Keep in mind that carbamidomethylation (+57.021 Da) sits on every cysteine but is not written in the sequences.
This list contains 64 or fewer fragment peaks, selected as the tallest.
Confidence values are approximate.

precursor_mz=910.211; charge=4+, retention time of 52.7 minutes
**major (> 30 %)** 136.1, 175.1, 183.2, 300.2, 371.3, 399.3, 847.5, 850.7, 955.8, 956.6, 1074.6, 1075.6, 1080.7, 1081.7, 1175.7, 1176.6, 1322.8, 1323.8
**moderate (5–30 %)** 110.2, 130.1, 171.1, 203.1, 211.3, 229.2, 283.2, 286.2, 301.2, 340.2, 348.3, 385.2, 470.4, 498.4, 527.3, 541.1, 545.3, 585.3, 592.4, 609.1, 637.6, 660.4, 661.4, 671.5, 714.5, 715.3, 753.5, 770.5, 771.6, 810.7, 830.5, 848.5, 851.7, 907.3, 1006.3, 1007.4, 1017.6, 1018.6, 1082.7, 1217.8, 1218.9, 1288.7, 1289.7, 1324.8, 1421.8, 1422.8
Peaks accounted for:
* 175.1 = y1
* 470.4 = y4
* 671.5 = y6
* 770.5 = y7
* 1080.7 = y10
* 541.1 = y10++
* 1217.8 = y11
* 771.6 = y14++
* 850.7 = y16++
* 907.3 = y17++
* 955.8 = y18++
* 637.6 = y18+++
* 1006.3 = y19++
* 1175.7 = y22++
* 203.1 = b2
* 1288.7 = b11
* 753.5 = y7-NH3
* 371.3 = b4-H2O
* 714.5 = y13++ or y20+++
* 110.2 = immonium H
* 136.1 = immonium Y
* 1081.7 = y10 isotope
* 1218.9 = y11 isotope
* 1289.7 = b11 isotope
Top hit: MAEGPFPEHYEPIETPLGTNPLHPNVVSNPVVR, 0.99
Mods: none; Matched intensity: 40%; Backbone bonds with an ion: 13 of 32; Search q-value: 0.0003; Protein match: Formate dehydrogenase, nitrate-inducible, major subunit (fdnG, P24183); Taxon: Escherichia coli; Observed mass: 3636.815 Da; Order not fixed by the main ion series: M1-A2, E3-E11, P12-E14, G18-T19, N20-L22, P24-V26, S28-N29, P30-V32

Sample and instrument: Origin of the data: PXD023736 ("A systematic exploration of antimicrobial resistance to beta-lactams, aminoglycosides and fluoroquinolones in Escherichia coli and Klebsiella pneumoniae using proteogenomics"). The sample analysed here came from Escherichia coli. Clinical Escherichia coli and Klebsiella pneumoniae isolates were profiled by whole genome sequencing, broth microdilution susceptibility testing and shotgun proteomics to see which antimicrobial resistance proteins can be detected by LC-MS/MS and explain resistance to beta-lactams, aminoglycosides and fluoroquinolones. Protein abundances, including porins, were compared between resistant and susceptible isolates. Recorded for this sample: material: cell pellet; medium: Mueller-Hinton II broth; time: overnight culture. Protease for the digest: trypsin. Which instrument and fragmentation? Orbitrap Fusion Lumos and HCD. Fragments were measured at unit resolution, so match them within 0.5 m/z.